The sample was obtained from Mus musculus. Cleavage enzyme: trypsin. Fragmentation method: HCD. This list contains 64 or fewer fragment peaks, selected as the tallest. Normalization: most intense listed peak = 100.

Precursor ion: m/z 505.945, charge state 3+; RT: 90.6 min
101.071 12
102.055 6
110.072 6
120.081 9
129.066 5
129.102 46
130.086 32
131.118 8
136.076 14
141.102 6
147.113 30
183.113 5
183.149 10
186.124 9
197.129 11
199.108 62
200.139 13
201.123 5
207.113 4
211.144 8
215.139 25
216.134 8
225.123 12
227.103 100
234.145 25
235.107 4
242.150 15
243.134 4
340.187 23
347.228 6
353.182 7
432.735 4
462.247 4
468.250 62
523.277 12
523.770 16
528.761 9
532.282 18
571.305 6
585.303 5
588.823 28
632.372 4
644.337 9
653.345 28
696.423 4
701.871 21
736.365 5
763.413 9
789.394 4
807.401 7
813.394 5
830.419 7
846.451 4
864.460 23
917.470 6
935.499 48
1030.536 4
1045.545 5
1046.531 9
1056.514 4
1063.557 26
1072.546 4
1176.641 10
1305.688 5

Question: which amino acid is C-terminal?
K = lysine.

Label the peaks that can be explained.
147.113 (y1), 234.145 (y2), 347.228 (y3), 632.372 (y5), 763.413 (y6), 864.460 (y7), 432.735 (y7++), 935.499 (y8), 468.250 (y8++), 1063.557 (y9), 532.282 (y9++), 1176.641 (y10), 588.823 (y10++), 1305.688 (y11), 653.345 (y11++), 701.871 (y12++), 211.144 (b2), 340.187 (b3), 585.303 (b10++), 129.102 (y1-H2O), 130.086 (y1-NH3), 216.134 (y2-H2O), 846.451 (y7-H2O), 1045.545 (y9-H2O), 1046.531 (y9-NH3), 523.277 (y9-H2O++), 523.770 (y9-NH3++), 644.337 (y11-H2O++), 183.149 (a2), 183.113 (internal LS-H2O), 199.108 (internal PE-CO), 201.123 (internal LS), 215.139 (internal EI-CO), 225.123 (internal EI-H2O), 227.103 (internal PE), 242.150 (internal IQ), 243.134 (internal EI), 101.071 (imm. Q), 102.055 (imm. E)

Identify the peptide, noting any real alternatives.
IPEIQATMRELSK, probability 0.99

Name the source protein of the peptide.
Charged multivesicular body protein 3 (Chmp3, Q9CQ10), residues 120 to 132.

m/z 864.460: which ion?
The identity of the m/z 864.460 peak is y7: the last 7 residues (TMRELSK), charge 1+.

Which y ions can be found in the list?
y1, y2, y3, y5, y6, y7, y8, y9, y10, y11 and y12.